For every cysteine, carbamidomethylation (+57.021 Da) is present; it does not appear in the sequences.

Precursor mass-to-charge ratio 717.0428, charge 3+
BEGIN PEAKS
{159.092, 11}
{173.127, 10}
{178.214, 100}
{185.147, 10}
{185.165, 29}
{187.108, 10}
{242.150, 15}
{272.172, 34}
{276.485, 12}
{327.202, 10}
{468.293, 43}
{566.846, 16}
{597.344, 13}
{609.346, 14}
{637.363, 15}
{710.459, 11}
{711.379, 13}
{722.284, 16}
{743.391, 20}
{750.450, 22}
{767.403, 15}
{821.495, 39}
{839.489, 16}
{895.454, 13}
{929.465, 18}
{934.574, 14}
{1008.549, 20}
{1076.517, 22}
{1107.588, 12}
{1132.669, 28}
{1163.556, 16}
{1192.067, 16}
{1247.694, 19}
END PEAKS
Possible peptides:
#1 KNQLLLEFSFW(diox)NEPVPR - 90%
Modified residues: dioxidation on W11
Molecular formula: C100H149N25O28
Intensity explained: 35%
Bond coverage: 9 of 16
Species: Homo sapiens
Stretches of unproven order: K1-L6, P14-V15, P16-R17
Peak annotations: y2 at 272.172; y4 at 468.293; y5 at 597.344; y6 at 711.379; y7 at 929.465; y8 at 1076.517; y9 at 1163.556; b6 at 710.459; b7 at 839.489; b7-18 at 821.495; imm W at 159.092

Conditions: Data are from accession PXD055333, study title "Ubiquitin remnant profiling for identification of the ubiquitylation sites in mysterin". Origin (species): Homo sapiens. Recorded for this sample: strain: HEK293T; material: cells; genotype: mysterin RING finger mutant (H4014N) overexpression; extract: K-ε-GG ubiquitin remnant peptide enrichment. Protease: trypsin. Acquired on Orbitrap Fusion Lumos with HCD.